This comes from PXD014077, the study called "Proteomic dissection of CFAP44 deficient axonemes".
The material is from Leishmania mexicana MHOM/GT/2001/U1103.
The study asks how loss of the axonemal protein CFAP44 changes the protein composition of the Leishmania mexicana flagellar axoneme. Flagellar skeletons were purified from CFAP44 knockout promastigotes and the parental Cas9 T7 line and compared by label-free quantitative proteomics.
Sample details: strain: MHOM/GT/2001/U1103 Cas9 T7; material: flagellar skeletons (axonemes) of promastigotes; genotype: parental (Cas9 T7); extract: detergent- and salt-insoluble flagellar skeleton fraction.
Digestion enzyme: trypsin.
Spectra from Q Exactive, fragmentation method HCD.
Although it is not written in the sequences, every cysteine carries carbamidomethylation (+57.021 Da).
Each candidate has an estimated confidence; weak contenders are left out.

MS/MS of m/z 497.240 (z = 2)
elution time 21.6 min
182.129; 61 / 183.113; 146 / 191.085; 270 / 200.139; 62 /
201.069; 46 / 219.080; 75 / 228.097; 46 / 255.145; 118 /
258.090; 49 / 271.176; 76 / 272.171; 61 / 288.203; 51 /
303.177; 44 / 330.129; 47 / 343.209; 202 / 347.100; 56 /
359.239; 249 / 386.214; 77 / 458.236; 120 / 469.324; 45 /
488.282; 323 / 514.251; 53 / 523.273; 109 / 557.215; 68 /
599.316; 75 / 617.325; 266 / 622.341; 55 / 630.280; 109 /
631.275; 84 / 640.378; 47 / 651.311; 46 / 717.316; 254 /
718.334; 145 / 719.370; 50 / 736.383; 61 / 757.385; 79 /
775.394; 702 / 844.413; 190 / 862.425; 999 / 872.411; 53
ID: MSGTEEALR
Est. probability: 99%
Mods: none
Chemical formula: C39H68N12O16S
Calculated mass: 992.4597 Da
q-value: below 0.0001
Stretches of unproven order: G3-T4, L8-R9
Matched peaks:
| m/z | ion |
|---|---|
| 288.203 | y2 |
| 359.239 | y3 |
| 488.282 | y4 |
| 617.325 | y5 |
| 775.394 | y7 |
| 862.425 | y8 |
| 219.080 | b2 |
| 271.176 | y2-NH3 |
| 599.316 | y5-H2O |
| 757.385 | y7-H2O |
| 844.413 | y8-H2O |
| 201.069 | b2-H2O |
| 258.090 | b3-H2O |
| 191.085 | a2 |
| 330.129 | internal-EEA |
Further peaks fit a co-eluting peptide: AGFSGDDAPR, 2+, precursor 496.73. Ions: y2 272.171, y3 343.209, y4 458.236, y6 630.280, y7 717.316